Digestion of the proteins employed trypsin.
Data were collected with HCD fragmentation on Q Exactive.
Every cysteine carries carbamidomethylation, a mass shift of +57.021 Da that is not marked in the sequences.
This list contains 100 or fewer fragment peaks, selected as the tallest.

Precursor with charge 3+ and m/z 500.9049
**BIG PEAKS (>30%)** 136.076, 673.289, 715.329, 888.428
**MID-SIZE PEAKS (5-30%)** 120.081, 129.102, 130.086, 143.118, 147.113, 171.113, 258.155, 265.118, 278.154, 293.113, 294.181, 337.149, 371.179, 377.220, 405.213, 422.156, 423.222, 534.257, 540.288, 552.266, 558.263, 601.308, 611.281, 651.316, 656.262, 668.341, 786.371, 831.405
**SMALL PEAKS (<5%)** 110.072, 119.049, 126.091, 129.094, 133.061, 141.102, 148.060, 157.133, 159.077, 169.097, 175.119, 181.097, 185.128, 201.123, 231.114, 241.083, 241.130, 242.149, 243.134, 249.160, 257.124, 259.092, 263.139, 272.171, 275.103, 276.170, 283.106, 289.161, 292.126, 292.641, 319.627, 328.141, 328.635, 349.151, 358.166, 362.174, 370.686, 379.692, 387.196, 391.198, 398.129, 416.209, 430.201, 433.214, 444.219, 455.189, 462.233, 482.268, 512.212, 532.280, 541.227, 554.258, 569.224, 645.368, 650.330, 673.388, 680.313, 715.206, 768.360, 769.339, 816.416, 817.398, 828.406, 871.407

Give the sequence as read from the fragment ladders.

Given a precursor m/z of 500.9049 and a charge of 3+, the neutral mass equals 1499.693 Da.

The y-ion series, read from the C-terminus, with a start of 19.018 (water plus a proton):
y1 147.113: +128.095 = K
y2 294.181: +147.068 = F
y3 423.222: +129.041 = E
y4 552.266: +129.044 = E
y5 715.329: +163.063 = Y
y6 828.406: +113.077 = L/I
Delta mass, final y ion to intact peptide (MH+): 672.29 = a gap, not read here

In the b series, reading runs from the N-terminus and begins at a proton (1.007):
b2 258.155: +257.148 = perhaps E + K, or R + T (order unknown)
b3 387.196: +129.041 = E
b4 444.219: +57.023 = G
b5 558.263: +114.044 = N
b6 673.289: +115.026 = D
b7 786.371: +113.082 = L/I

Together the steps give <gap 257.148>EGNDLYEEFK, with each open stretch written as its mass. L = Leu or Ile.

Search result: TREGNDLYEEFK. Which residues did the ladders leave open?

257.148 Da is TR, whose residues add up to 257.149.
Its calculated mass is 1499.689 Da, and the precursor gives 1499.693.

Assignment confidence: firm
Fragment assignments:
- immonium F, 120.081
- y1-H2O, 129.102
- y1-NH3, 130.086
- immonium Y, 136.076
- y1, 147.113
- int EE-H2O, 241.083
- b2-NH3, 241.130
- b2, 258.155
- int EE, 259.092
- int YE-CO, 265.118
- int YE-H2O, 275.103
- y2-H2O, 276.170
- int YE, 293.113
- y2, 294.181
- b6-H2O 2+, 328.141
- b6-NH3 2+, 328.635
- b6 2+, 337.149
- y5 2+, 358.166
- b3, 387.196
- y3-H2O, 405.213
- int YEE, 422.156
- y3, 423.222
- b4, 444.219
- y4-H2O, 534.257
- y4, 552.266
- b5, 558.263
- int YEEF, 569.224
- b6-NH3, 656.262
- b6, 673.289
- y5, 715.329
- b7-H2O, 768.360
- b7-NH3, 769.339
- b7, 786.371
- y6, 828.406